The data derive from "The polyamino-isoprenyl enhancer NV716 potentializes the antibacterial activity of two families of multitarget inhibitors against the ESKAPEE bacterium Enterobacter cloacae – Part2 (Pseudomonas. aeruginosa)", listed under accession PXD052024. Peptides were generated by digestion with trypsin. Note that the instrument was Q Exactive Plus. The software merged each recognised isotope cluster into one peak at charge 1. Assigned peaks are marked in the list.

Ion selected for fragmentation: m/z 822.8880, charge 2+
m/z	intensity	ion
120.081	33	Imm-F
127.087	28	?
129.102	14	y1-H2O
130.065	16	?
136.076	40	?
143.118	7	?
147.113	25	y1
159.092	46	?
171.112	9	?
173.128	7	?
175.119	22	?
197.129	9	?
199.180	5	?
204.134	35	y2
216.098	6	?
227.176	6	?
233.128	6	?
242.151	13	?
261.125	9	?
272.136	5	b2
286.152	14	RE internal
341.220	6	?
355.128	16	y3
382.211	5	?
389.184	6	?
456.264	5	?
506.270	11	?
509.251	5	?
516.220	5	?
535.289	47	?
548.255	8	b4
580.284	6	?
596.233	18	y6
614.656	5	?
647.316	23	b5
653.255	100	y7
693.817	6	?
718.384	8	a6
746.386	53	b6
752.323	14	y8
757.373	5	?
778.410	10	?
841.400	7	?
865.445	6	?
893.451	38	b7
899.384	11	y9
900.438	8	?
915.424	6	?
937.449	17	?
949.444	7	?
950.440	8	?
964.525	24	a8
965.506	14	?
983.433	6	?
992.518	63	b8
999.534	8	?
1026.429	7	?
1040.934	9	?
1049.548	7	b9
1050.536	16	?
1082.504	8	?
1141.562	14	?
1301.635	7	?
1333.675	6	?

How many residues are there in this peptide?
A total of 15 residues.

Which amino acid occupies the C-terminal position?
K = lysine.

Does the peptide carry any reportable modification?
Yes. Present: trioxidation on C13.

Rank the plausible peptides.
{"DREFVVFVGPSGC[+47.9847]GK": 0.90}